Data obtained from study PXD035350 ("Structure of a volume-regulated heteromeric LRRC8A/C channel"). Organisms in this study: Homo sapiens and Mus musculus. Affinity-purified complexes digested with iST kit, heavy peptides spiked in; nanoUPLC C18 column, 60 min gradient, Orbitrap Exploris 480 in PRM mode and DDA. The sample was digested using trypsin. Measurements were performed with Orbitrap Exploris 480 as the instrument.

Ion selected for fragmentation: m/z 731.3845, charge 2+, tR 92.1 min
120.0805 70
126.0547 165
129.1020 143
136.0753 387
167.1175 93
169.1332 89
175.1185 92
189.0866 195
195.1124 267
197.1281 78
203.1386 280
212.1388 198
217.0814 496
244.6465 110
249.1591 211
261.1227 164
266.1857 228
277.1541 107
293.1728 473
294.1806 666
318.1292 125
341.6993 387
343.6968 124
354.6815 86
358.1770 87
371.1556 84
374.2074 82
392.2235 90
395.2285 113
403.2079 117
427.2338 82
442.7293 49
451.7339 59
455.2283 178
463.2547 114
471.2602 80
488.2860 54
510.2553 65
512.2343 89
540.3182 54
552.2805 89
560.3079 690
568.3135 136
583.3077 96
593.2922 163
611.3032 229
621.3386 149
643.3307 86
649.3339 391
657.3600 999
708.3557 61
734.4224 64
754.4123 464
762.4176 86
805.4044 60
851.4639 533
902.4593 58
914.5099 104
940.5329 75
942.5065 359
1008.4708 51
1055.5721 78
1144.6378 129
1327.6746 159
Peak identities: 203.14 y2, 463.25 y4, 560.31 y5, 657.36 y6, 754.41 y7, 851.46 y8, 1144.64 y11, 217.08 b2, 318.13 b3, 512.23 b5, 611.30 b6, 708.36 b7, 805.40 b8, 902.46 b9, 593.29 b6-H2O, 189.09 a2, 583.31 a6, 167.12 internal PP-CO, 169.13 internal PV-CO, 195.11 internal PP, 197.13 internal PV, 249.16 internal YL-CO, 261.12 internal PY, 277.15 internal YL, 294.18 internal PPV, 358.18 internal PPY, 374.21 internal PYL, 395.23 internal TPPV, 455.23 internal PPPY, 471.26 internal PPYL, 488.29 internal PPVPP, 552.28 internal PPPPY, 568.31 internal PPPYL, 649.33 internal PPPPPY, 136.08 Imm-Y
Likeliest peptide: SETPPVPPPPPYLA (99%)
Formula: C70H104N14O20 | Error: -0.5 ppm | Intensity explained: 67% | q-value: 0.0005 | Order not fixed by the main ion series: S1-E2, P11-Y12, L13-A14